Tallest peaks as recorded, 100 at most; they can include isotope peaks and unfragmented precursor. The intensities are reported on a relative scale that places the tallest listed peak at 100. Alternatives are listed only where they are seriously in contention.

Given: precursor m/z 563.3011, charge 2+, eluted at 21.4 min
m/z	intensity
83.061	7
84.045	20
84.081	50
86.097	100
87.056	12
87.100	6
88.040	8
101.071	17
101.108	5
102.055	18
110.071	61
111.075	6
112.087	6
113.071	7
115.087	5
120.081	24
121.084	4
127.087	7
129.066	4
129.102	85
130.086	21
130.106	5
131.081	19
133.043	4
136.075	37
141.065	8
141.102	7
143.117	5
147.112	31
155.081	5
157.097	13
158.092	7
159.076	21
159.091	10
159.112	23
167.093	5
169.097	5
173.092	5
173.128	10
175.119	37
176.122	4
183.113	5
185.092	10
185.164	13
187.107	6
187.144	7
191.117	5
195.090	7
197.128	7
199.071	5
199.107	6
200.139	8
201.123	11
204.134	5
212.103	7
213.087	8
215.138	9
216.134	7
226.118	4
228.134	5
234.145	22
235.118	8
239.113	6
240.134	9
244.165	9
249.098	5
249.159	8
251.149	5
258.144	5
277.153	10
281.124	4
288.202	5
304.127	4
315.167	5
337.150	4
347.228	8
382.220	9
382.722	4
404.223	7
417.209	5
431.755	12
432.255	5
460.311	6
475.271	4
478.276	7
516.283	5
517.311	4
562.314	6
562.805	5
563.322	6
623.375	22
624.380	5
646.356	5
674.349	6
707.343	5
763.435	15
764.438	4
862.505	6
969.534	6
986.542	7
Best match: ASVGM[Carbamidomethyl]YLISK
Reliability: moderate
Could also be: -
Labelled peaks:
- 86.097: imm. L/I
- 129.102: y1-H2O
- 84.081: imm. K-NH3
- 136.075: imm. Y
- 147.112: y1
- 234.145: y2
- 623.375: y5
- 130.086: y1-NH3
- 159.076: b2
- 131.081: a2
- 240.134: b3-H2O
- 141.065: b2-H2O
- 347.228: y3
- 216.134: y2-H2O
- 460.311: y4
- 87.100: imm. L/I isotope
- 624.380: y5 isotope
- 101.108: imm. K
- 315.167: b4
- 130.106: y1-H2O isotope
- 258.144: b3

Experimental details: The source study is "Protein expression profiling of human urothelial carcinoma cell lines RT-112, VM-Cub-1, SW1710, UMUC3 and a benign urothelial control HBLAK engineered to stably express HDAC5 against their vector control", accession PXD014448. Source organism: Homo sapiens. The study examines how stable lentiviral overexpression of HDAC5 changes the proteome of four urothelial carcinoma cell lines (RT112, VM-Cub-1, SW1710, UM-UC-3), each compared with its vector-only control. A benign immortalized urothelial cell line (HBLAK) with vector only was included as a non-cancerous reference. Recorded for this sample: strain: UM-UC-3; material: cultured cells; genotype: HDAC5 overexpression (lentiviral); health: urothelial carcinoma; medium: DMEM GlutaMAX with 10% fetal calf serum. The proteins were cleaved with trypsin. The spectra come from Q Exactive, and fragmentation was by HCD.